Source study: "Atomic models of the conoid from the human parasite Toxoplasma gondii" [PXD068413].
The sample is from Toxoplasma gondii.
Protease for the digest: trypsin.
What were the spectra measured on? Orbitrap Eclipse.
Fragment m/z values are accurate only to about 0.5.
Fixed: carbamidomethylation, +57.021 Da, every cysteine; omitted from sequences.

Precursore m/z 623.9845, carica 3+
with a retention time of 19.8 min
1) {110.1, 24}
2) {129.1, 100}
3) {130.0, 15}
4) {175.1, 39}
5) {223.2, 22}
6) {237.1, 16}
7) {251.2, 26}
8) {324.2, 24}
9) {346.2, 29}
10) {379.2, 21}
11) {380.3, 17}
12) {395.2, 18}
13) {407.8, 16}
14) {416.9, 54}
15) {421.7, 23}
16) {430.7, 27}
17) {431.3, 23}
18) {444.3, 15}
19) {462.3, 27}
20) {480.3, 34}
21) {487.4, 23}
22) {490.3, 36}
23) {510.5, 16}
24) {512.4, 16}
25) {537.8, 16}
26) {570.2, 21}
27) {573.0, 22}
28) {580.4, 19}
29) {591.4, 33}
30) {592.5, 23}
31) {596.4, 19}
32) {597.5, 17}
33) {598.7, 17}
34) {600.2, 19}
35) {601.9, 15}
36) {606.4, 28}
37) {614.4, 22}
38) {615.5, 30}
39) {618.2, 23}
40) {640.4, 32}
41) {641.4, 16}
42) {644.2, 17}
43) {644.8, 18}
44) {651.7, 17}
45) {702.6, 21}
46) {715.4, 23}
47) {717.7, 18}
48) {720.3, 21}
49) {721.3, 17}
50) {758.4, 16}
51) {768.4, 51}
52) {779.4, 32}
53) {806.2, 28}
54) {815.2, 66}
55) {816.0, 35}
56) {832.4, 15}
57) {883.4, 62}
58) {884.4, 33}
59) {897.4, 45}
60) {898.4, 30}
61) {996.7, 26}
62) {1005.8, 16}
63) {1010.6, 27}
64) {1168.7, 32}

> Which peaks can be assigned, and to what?
mz,ion
175.1,y1
480.3,y4
640.4,y5
768.4,y6
897.4,y7
1010.6,y8
1168.7,y10
815.2,y14++
395.2,b7++
487.4,b9++
462.3,y4-H2O
379.2,y3 or b3
618.2,parent-H2O+++
110.1,immonium H
641.4,y5 isotope
898.4,y7 isotope

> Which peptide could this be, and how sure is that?
* LKHSVHSALEQCTGFR (confidence 99%)

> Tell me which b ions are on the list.
b7 and b9.

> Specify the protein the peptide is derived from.
G protein gamma domain-containing protein (TGME49_252880, S8FDT0), residues 542 to 557.

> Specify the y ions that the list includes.
y1, y4, y5, y6, y7, y8, y10 and y14.